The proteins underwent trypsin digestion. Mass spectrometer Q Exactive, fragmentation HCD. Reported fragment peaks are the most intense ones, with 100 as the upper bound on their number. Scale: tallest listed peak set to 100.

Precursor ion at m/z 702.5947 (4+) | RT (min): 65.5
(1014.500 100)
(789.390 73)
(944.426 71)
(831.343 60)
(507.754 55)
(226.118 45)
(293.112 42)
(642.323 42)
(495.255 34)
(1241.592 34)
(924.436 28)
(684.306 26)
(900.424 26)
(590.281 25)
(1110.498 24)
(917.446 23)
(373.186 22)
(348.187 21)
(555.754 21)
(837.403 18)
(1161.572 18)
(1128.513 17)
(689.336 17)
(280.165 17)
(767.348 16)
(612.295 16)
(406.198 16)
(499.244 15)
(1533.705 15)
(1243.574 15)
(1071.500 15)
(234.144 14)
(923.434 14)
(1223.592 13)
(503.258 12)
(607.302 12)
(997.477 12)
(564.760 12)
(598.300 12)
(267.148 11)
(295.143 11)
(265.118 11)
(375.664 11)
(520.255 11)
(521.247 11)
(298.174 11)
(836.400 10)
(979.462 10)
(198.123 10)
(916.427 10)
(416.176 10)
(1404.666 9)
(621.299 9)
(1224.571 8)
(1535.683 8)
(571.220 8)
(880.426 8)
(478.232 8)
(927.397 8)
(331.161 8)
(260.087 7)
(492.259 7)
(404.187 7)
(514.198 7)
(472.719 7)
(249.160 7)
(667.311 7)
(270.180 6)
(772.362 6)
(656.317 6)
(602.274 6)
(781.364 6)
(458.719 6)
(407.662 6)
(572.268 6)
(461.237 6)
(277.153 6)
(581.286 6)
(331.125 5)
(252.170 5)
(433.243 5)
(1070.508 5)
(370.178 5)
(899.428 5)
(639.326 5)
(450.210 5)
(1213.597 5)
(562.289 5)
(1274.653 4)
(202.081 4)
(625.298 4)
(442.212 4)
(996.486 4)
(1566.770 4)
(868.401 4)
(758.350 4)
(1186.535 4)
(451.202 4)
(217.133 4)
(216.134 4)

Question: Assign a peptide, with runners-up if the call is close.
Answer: NDFHGLM[+15.9949]LPSIYEIFPQFFFNSK, probability 0.99

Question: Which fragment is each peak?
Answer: internal-PQ-28 (198.12); a2 (202.08); y2-18 (216.13); internal-PQ (226.12); y2 (234.14); internal-IY-28 (249.16); internal-YE-28 (265.12); internal-FF-28 (267.15); internal-IY (277.15); internal-LPS-18 (280.17); internal-YE (293.11); internal-FF (295.14); internal-LPS (298.17); y3-17 (331.16); y3 (348.19); internal-FPQ (373.19); internal-IYE (406.20); b7-17^2+ (407.66); b7^2+ (416.18); internal-FFF (442.21); internal-PSIY (461.24); b8^2+ (472.72); y4-17 (478.23); y4 (495.26); y8-17^2+ (499.24); y8^2+ (507.75); b4 (514.20); internal-FPQF (520.26); b9^2+ (521.25); b10-18^2+ (555.75); b10^2+ (564.76); b5 (571.22); y9^2+ (581.29); internal-PSIYE (590.28); b11-18^2+ (612.30); b11^2+ (621.30); y5-17 (625.30); y5 (642.32); a6 (656.32); b6 (684.31); b13-18^2+ (758.35); b13^2+ (767.35); y6-17 (772.36); internal-PQFFFN (781.36); y6 (789.39); b7 (831.34); b8-64 (880.43); y7-18 (899.43); y7-17 (900.42); a8 (916.43); y7 (917.45); b8-17 (927.40); b8 (944.43); y8-18 (996.49); y8-17 (997.48); y8 (1014.50); b10-18 (1110.50); b10 (1128.51); y9 (1161.57); a11 (1213.60); b11-18 (1223.59); b11-17 (1224.57); b11 (1241.59); y10 (1274.65); b12 (1404.67); b13 (1533.71); y12 (1566.77)

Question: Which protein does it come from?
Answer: Larval serum protein 1 beta chain (Lsp1beta, P11996), residues 150 to 172.

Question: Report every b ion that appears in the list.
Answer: b4, b5, b6, b7, b8, b9, b10, b11, b12 and b13.